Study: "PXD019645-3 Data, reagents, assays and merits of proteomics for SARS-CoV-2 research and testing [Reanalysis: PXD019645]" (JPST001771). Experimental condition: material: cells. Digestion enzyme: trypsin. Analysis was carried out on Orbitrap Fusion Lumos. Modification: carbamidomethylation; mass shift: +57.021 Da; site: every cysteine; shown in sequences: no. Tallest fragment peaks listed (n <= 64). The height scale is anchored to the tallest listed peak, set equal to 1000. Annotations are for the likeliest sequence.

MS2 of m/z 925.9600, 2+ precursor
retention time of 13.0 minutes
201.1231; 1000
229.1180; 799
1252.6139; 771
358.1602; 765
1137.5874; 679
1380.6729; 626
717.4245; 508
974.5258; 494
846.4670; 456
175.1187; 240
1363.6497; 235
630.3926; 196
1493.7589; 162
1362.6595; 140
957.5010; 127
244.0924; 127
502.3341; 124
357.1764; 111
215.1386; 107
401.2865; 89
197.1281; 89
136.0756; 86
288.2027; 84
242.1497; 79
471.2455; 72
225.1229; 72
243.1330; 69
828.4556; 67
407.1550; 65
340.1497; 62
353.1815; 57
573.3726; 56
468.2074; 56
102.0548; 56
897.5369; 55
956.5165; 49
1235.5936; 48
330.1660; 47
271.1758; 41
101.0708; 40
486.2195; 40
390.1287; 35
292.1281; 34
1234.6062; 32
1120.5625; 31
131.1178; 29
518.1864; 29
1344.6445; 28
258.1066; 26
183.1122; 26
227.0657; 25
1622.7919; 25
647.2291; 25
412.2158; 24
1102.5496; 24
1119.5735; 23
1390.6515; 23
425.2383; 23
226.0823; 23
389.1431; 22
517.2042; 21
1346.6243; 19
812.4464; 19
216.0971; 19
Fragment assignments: {"175.12": "y1", "288.20": "y2", "401.29": "y3", "502.33": "y4", "573.37": "y5", "630.39": "y6", "717.42": "y7", "846.47": "y8", "974.53": "y9", "1137.59": "y10", "1252.61": "y11", "1380.67": "y12", "1493.76": "y13", "1622.79": "y14", "229.12": "b2", "358.16": "b3", "471.25": "b4", "271.18": "y2-NH3", "828.46": "y8-H2O", "956.52": "y9-H2O", "957.50": "y9-NH3", "1119.57": "y10-H2O", "1120.56": "y10-NH3", "1234.61": "y11-H2O", "1235.59": "y11-NH3", "1362.66": "y12-H2O", "1363.65": "y12-NH3", "340.15": "b3-H2O", "201.12": "a2", "330.17": "a3", "197.13": "internal TL-H2O", "215.14": "internal TL", "216.10": "internal SGA", "225.12": "internal LE-H2O", "242.15": "internal IQ", "243.13": "internal LE", "244.09": "internal QD", "258.11": "internal QE", "292.13": "internal YQ", "357.18": "internal IQD", "407.16": "internal QDY", "486.22": "internal EIQD", "101.07": "Imm-Q", "102.05": "Imm-E", "136.08": "Imm-Y"}
Likeliest peptide: DLEIQDYQESGATLIR
How sure: confident
Molecular formula: C79H127N21O30
Theoretical neutral mass: 1849.9058 Da
Precursor mass error: -0.2 ppm
Matched intensity: 94%
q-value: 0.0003
Precursor neutral mass: 1849.905 Da
Order not shown by the fragments: D1-L2